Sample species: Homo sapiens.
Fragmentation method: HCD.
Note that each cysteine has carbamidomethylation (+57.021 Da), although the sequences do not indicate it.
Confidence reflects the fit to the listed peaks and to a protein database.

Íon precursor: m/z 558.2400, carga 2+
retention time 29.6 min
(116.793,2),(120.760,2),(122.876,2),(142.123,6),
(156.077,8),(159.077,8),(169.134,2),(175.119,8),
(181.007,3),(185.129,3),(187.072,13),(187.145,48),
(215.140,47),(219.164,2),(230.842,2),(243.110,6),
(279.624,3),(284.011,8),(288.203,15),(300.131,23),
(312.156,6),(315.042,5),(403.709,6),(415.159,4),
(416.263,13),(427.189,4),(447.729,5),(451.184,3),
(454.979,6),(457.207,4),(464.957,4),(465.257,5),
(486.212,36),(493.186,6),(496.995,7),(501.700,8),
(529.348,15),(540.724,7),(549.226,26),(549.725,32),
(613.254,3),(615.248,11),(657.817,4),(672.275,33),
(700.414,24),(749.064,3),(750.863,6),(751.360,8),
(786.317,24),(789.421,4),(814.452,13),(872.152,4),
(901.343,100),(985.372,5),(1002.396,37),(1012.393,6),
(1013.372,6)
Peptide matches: {"LTDNGEWGSH": "99%"}
Mods: none
Elemental formula: C47H66N14O18
Calculated monoisotopic mass: 1114.4680 Da
Precursor mass error: -2.2 ppm
Taxon: Homo sapiens
Residues the ladder does not order: none
Explained peaks:
156.077,y1
159.077,int(GE-CO)
187.072,int(GE)
187.145,a2
215.140,b2
243.110,y2
300.131,y3
312.156,b3-H2O
427.189,b4-NH3
486.212,y4
493.186,y9-NH3++
501.700,y9++
549.725,precursor-NH3++
613.254,b6-NH3
615.248,y5
672.275,y6
786.317,y7
901.343,y8
985.372,y9-NH3
1002.396,y9